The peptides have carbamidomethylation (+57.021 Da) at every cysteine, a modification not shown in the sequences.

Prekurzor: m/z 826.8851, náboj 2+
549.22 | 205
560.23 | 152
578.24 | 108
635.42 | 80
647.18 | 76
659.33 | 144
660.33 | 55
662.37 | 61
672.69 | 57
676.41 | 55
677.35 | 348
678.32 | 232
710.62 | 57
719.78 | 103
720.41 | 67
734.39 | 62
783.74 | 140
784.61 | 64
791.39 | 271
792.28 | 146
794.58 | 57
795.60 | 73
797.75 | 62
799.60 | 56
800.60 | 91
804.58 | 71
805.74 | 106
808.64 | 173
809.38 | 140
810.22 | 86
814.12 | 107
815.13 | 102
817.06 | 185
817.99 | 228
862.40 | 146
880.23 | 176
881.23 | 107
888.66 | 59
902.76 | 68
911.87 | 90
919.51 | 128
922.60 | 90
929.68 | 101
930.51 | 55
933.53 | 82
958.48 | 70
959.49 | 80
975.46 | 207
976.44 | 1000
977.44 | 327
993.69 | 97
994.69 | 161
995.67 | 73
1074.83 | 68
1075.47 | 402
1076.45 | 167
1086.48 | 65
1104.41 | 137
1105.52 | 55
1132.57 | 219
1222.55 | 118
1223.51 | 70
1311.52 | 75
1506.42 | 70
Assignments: {"549.22": "y5", "678.32": "y6 +E", "791.39": "y7 +L", "919.51": "y8 +Q", "976.44": "y9 +G", "1075.47": "y10 +V", "1222.55": "y11 +F", "662.37": "y12 2+ +T", "719.78": "y13 2+ +D", "578.24": "b5", "677.35": "b6 +V", "734.39": "b7 +G", "862.40": "b8 +Q", "975.46": "b9 +L", "1104.41": "b10 +E", "959.49": "y9-NH3", "560.23": "b5-H2O", "659.33": "b6-H2O", "1086.48": "b10-H2O", "817.99": "p-H2O 2+", "792.28": "y7 13C", "977.44": "y9 13C", "1076.45": "y10 13C", "1105.52": "b10 13C", "1223.51": "y11 13C"}
Rank 1: DVDTFVGQLESEGEK (0.99)
Mods: none
Chemical formula: C70H109N17O29
Explained intensity: 58%
Backbone bonds with an ion: 9 of 14
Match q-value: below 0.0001
Order taken from the database: D1-V2, S11-K15

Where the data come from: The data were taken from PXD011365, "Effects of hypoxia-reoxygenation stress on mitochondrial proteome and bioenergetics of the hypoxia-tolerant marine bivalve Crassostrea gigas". Origin (species): Magallana gigas. The sample: material: gill mitochondria; extract: phosphoprotein-enriched mitochondrial proteins. The enzyme used for digestion was trypsin. The fragment scans are low resolution (about ±0.5 m/z).